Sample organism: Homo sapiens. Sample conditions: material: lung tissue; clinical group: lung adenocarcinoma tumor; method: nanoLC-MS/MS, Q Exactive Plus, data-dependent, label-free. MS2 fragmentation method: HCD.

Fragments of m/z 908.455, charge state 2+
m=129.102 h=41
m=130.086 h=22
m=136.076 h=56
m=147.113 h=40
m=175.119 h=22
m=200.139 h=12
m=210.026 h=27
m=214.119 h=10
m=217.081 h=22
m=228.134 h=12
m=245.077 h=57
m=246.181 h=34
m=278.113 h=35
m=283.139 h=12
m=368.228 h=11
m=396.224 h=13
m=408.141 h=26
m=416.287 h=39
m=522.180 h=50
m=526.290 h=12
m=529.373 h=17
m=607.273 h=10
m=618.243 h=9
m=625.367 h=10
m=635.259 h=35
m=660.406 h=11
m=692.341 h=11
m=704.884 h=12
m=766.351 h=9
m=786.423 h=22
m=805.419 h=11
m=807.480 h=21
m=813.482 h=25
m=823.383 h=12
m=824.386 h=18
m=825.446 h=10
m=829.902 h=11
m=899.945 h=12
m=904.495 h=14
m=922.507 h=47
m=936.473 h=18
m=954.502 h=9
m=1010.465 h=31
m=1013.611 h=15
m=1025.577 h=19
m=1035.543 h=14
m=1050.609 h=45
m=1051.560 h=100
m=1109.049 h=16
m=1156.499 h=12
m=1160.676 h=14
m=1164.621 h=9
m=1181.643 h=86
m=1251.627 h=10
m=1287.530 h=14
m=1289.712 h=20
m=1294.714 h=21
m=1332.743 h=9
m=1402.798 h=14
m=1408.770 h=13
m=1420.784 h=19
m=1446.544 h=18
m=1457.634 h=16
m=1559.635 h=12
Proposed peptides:
- DEYNIMKDFMIGLVK (prob. 0.99)
Backbone bonds with an ion: 13 of 14 | Observed mass: 1814.895 Da | Order not shown by the fragments: D1-E2
Assigned peaks:
m=129.102 h=41 <y1-H2O>
m=130.086 h=22 <y1-NH3>
m=136.076 h=56 <imm. Y>
m=147.113 h=40 <y1>
m=175.119 h=22 <unknown>
m=200.139 h=12 <internal NI-CO>
m=210.026 h=27 <unknown>
m=214.119 h=10 <unknown>
m=217.081 h=22 <a2>
m=228.134 h=12 <internal NI>
m=245.077 h=57 <b2>
m=246.181 h=34 <y2>
m=278.113 h=35 <internal YN>
m=283.139 h=12 <unknown>
m=368.228 h=11 <unknown>
m=396.224 h=13 <unknown>
m=408.141 h=26 <b3>
m=416.287 h=39 <y4>
m=522.180 h=50 <b4>
m=526.290 h=12 <unknown>
m=529.373 h=17 <y5>
m=607.273 h=10 <a5>
m=618.243 h=9 <b5-NH3>
m=625.367 h=10 <unknown>
m=635.259 h=35 <b5>
m=660.406 h=11 <y6>
m=692.341 h=11 <unknown>
m=704.884 h=12 <y12++>
m=766.351 h=9 <unknown>
m=786.423 h=22 <y13++>
m=805.419 h=11 <unknown>
m=807.480 h=21 <y7>
m=813.482 h=25 <unknown>
m=823.383 h=12 <unknown>
m=824.386 h=18 <unknown>
m=825.446 h=10 <unknown>
m=829.902 h=11 <unknown>
m=899.945 h=12 <prec-NH3++>
m=904.495 h=14 <y8-H2O>
m=922.507 h=47 <y8>
m=936.473 h=18 <unknown>
m=954.502 h=9 <unknown>
m=1010.465 h=31 <unknown>
m=1013.611 h=15 <unknown>
m=1025.577 h=19 <unknown>
m=1035.543 h=14 <unknown>
m=1050.609 h=45 <y9>
m=1051.560 h=100 <unknown>
m=1109.049 h=16 <unknown>
m=1156.499 h=12 <b9>
m=1160.676 h=14 <unknown>
m=1164.621 h=9 <y10-NH3>
m=1181.643 h=86 <y10>
m=1251.627 h=10 <unknown>
m=1287.530 h=14 <b10>
m=1289.712 h=20 <unknown>
m=1294.714 h=21 <y11>
m=1332.743 h=9 <unknown>
m=1402.798 h=14 <unknown>
m=1408.770 h=13 <y12>
m=1420.784 h=19 <unknown>
m=1446.544 h=18 <unknown>
m=1457.634 h=16 <b12>
m=1559.635 h=12 <unknown>